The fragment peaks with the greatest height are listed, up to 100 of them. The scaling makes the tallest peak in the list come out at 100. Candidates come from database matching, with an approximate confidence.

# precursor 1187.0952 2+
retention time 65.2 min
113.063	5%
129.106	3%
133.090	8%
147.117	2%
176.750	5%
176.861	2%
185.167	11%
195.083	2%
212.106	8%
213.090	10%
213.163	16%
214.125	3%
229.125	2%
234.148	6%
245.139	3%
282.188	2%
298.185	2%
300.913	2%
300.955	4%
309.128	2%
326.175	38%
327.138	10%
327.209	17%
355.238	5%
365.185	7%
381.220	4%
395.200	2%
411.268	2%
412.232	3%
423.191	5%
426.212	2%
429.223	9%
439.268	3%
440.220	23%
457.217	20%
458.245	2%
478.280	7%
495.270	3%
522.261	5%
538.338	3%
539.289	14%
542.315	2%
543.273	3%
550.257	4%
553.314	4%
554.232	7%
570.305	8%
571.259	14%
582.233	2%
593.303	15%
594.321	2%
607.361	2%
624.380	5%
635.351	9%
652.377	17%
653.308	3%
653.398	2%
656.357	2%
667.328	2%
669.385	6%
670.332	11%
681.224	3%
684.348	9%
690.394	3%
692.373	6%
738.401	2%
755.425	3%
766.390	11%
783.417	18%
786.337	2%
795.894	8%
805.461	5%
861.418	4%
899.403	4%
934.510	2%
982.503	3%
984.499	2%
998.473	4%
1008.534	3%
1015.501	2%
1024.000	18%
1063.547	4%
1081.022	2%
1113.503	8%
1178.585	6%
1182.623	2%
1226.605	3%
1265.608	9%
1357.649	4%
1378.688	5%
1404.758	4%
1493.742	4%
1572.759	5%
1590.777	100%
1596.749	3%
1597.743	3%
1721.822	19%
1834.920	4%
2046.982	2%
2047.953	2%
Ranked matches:
#1 IVNPDLMPDLSDEELVDLMSK | secure
Modified residues: none
Calculated monoisotopic mass: 2372.1491 Da
Cleavages seen: 16 of 20
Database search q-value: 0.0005
Taxon: Carnobacterium divergens
Measured neutral mass: 2372.176 Da
Peaks accounted for: [(147.117, "y1"), (185.167, "a2"), (212.106, "NP internal"), (213.090, "PD internal"), (213.163, "b2"), (234.148, "y2"), (326.175, "PDL internal"), (327.209, "b3"), (365.185, "y3"), (440.220, "NPDL internal"), (457.217, "PDLM internal"), (478.280, "y4"), (522.261, "b5-17"), (539.289, "b5"), (593.303, "y5"), (624.380, "a6"), (635.351, "b6-17"), (652.377, "b6"), (692.373, "y6"), (755.425, "a7"), (766.390, "b7-17"), (783.417, "b7"), (795.894, "y14^2"), (805.461, "y7"), (861.418, "y15^2"), (934.510, "y8"), (1024.000, "y18^2"), (1063.547, "y9"), (1081.022, "y19^2"), (1178.585, "precursor-17^2"), (1265.608, "y11"), (1378.688, "y12"), (1572.759, "y14-18"), (1590.777, "y14"), (1721.822, "y15"), (1834.920, "y16"), (2046.982, "y18")]

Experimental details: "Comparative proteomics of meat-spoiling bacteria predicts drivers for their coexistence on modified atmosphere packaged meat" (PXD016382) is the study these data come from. The sample: material: bacterial cells; medium: meat simulation medium; time: exponential growth phase. The proteins were cleaved with trypsin. The mass spectrometer used was Q Exactive HF-X, with HCD as the fragmentation method.